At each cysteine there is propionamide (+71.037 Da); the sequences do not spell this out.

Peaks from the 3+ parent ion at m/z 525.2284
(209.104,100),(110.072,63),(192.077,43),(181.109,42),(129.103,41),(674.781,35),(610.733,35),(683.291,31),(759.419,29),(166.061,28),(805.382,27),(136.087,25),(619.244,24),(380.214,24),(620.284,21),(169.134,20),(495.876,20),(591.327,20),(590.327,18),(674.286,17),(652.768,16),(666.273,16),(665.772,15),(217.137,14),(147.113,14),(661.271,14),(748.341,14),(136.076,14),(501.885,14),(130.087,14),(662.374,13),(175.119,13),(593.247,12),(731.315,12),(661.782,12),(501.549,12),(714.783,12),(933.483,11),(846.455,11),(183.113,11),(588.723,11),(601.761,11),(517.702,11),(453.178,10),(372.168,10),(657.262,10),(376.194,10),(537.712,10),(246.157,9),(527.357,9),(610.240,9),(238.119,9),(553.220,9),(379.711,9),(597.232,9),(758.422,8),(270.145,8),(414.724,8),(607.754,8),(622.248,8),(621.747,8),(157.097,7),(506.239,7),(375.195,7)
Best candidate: AHYGGFTVQNEANK plus a calcium ion in place of two protons (+37.947 Da), site not determined [0.35]
Neutral mass: 1572.663 Da
Explained peaks: 147.113 is y1, 601.761 is y11^2+, 683.291 is y12^2+, 501.549 is y13^3+, 209.104 is b2, 372.168 is b3, 621.747 is b11^2+, 657.262 is b12^2+, 129.103 is y1-18, 130.087 is y1-17, 593.247 is y11-17^2+, 674.286 is y12-18^2+, 674.781 is y12-17^2+, 181.109 is a2, 110.072 is imm H, 136.076 is imm Y, 501.885 is y13^3+ isotope, 622.248 is b11^2+ isotope

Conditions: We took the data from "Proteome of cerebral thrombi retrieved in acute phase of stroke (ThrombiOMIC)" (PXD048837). Species sampled: Homo sapiens. Proteins were proteolysed with trypsin. Spectra were acquired by HCD fragmentation; the instrument was Q Exactive.